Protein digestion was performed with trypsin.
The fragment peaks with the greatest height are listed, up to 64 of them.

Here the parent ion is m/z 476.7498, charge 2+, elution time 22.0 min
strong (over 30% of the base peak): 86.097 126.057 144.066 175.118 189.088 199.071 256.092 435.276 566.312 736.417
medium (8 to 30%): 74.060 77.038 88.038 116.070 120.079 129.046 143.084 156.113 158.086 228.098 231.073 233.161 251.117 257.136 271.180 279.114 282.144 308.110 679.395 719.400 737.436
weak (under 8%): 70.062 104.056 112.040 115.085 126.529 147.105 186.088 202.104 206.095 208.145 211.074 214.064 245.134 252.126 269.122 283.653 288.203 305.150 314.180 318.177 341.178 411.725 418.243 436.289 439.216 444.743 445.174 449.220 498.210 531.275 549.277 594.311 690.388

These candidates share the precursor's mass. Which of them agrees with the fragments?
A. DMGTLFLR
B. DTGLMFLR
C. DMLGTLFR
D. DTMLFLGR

B, peptide DTGLMFLR. Tally of matched b and y ions: 3 for A, 6 for B, 2 for C and 2 for D.

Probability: 0.99
Identified fragments:
175.118,y(1)+
288.203,y(2)+
435.276,y(3)+
566.312,y(4)+
679.395,y(5)+
736.417,y(6)+
271.180,y(2)-NH3+
418.243,y(3)-NH3+
549.277,y(4)-NH3+
719.400,y(6)-NH3+
199.071,b(2)-H2O+
256.092,b(3)-H2O+
88.038,a(1)+
189.088,a(2)+
245.134,LM internal
251.117,MF-CO internal
279.114,MF internal
449.220,GLMF internal
74.060,Imm-T
86.097,Imm-L/I
120.079,Imm-F